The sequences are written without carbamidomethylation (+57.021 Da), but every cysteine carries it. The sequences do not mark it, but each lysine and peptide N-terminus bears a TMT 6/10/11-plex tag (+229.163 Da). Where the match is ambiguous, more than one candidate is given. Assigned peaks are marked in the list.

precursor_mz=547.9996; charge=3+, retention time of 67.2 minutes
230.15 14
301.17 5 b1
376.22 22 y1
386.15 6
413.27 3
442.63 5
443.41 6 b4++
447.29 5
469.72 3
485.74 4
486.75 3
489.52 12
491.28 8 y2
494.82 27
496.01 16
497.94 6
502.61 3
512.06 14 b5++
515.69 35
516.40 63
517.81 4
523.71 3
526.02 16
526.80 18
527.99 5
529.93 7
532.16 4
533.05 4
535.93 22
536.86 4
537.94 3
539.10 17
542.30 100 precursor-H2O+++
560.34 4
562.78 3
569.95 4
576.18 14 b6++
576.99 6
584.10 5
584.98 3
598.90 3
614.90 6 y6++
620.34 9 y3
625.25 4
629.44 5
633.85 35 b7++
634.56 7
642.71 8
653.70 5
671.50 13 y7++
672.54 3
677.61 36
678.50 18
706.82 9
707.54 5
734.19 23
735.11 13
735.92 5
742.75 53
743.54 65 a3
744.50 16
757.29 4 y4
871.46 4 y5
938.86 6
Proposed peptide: ALKNHEDK 0.99
Modifications: only the fixed ones; Calculated monoisotopic mass: 1640.9818 Da; Bond coverage: 7 of 7; Precursor neutral mass: 1640.977 Da

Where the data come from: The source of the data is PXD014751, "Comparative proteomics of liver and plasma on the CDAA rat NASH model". The sample originates from Rattus norvegicus. Conditions of this sample: strain: Han Wistar (RjHan:WI); time: 12 weeks on diet; diet: CDAA and CSAA animals mixed in one TMT plex. Digestion of the proteins employed trypsin. The peptide ions were fragmented by CID; the mass spectrometer was Orbitrap Fusion Lumos. Fragment masses are of low resolution, good to about 0.5 m/z.